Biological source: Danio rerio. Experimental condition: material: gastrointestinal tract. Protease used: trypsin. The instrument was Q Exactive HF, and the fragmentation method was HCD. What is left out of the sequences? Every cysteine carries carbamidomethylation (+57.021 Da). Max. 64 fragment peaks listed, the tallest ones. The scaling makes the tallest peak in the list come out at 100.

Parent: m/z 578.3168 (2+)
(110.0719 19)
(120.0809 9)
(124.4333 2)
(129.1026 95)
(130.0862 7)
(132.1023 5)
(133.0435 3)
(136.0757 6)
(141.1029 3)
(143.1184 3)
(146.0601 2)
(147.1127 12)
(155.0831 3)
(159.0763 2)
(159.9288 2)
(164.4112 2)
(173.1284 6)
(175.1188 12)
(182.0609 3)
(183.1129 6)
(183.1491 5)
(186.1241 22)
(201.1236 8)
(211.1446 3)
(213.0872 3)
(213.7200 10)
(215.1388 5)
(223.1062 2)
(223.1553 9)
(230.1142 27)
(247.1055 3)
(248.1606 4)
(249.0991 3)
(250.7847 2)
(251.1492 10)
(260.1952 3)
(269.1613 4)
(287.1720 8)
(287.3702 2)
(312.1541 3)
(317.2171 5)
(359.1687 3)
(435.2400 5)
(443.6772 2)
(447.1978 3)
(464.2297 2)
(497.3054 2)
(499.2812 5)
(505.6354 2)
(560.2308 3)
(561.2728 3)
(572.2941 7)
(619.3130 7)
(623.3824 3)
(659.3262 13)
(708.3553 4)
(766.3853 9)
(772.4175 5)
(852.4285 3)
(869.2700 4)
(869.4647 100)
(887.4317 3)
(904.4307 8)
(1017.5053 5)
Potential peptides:
1. TGKPISPNWR: 99%
Modifications: none; Calculated mass: 1154.6196 Da; Precursor mass error: -0.5 ppm; Intensity explained: 31%; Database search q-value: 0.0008; Source protein: Lysophosphatidic acid receptor 2a (lpar2a, F1QFF1); Species: Danio rerio; Precursor neutral mass: 1154.619 Da; Residues the ladder does not order: T1-G2, P7-W9
Assignments: 159.08 b2; 175.12 y1; 269.16 b3-18; 287.17 b3; 435.24 y7^2; 497.31 b5; 499.28 y8^2; 572.29 y4; 659.33 y5; 772.42 y6; 852.43 y7-17; 869.46 y7